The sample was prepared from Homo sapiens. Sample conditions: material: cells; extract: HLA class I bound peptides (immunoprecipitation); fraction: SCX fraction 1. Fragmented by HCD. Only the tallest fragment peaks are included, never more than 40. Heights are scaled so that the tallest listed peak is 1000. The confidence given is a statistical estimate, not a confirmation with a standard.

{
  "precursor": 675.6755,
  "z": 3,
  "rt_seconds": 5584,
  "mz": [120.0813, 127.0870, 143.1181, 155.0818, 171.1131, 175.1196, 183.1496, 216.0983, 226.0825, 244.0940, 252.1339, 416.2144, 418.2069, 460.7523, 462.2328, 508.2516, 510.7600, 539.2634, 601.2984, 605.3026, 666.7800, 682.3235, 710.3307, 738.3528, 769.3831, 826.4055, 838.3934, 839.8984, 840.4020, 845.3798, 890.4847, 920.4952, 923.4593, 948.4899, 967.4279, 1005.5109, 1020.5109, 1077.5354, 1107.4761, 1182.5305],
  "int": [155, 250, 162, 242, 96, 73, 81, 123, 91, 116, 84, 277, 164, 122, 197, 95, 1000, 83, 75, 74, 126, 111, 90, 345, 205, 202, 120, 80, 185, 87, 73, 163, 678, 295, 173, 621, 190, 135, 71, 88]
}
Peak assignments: 416.21 [y4] | 601.30 [y6 +GQ] | 769.38 [y8 +PA] | 826.41 [y9 +G] | 923.46 [y10 +P] | 462.23 [y10 2+] | 1020.51 [y11 +P] | 510.76 [y11 2+] | 1077.54 [y12 +G] | 738.35 [b8] | 418.21 [b9 2+ +P] | 948.49 [b10 +I] | 1005.51 [b11 +G] | 920.50 [a10] | 127.09 [int GP-CO] | 143.12 [int IG-CO] | 155.08 [int GP] | 171.11 [int IG] | 252.13 [int GPP] | 508.25 [int PGPAGQ]
Interpretation: DGPRGPTGPIGPPGPAGQPGDK (90%)
Molecular formula: C87H137N27O29
Precursor error: -1.4 ppm
Bonds covered: 9 of 21
From protein: Collagen alpha-1(III) chain (COL3A1, P02461)
Location: 758-779